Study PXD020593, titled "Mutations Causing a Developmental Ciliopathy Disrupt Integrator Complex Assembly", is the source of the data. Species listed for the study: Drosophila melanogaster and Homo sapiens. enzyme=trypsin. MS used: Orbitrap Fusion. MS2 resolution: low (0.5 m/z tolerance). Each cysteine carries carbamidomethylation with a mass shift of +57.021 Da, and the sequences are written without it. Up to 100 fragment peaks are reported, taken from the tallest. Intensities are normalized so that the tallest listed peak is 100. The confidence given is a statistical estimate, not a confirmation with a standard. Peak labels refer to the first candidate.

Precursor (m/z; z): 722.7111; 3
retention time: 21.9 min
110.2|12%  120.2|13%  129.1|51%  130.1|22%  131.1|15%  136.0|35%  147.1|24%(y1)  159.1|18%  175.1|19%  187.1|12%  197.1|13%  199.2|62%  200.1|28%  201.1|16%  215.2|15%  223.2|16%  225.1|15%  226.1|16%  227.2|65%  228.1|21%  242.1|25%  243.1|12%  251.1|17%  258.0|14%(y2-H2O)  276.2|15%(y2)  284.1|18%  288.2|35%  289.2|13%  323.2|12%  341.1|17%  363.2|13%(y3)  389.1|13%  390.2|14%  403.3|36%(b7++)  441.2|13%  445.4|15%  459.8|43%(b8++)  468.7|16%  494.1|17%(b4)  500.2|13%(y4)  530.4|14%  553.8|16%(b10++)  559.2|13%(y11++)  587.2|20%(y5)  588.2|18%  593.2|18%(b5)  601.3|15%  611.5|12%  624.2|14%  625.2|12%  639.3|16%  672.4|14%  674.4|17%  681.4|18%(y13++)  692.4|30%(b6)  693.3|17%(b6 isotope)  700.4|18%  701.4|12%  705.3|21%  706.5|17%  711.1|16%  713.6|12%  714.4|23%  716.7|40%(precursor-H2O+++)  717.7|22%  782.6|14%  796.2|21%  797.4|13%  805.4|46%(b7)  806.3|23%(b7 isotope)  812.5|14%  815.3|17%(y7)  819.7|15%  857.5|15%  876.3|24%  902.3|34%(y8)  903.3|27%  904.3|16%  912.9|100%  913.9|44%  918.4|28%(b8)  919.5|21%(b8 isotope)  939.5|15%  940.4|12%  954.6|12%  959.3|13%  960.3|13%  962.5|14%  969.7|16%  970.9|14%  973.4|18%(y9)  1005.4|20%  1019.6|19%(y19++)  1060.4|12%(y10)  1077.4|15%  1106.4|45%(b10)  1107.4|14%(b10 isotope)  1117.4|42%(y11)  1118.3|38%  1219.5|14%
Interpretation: KDHLVVILMGSASDISHSEK (prob. 99%)
Molecular formula: C93H156N26O31S
Monoisotopic mass: 2165.1151 Da
Precursor error: -1.7 ppm
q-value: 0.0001
Protein match: Bifunctional phosphoribosylaminoimidazole carboxylase/phosphoribosylaminoimidazole succinocarboxamide synthetase (Paics, Q9I7S8)
Position in protein: 267-286
Species: Drosophila melanogaster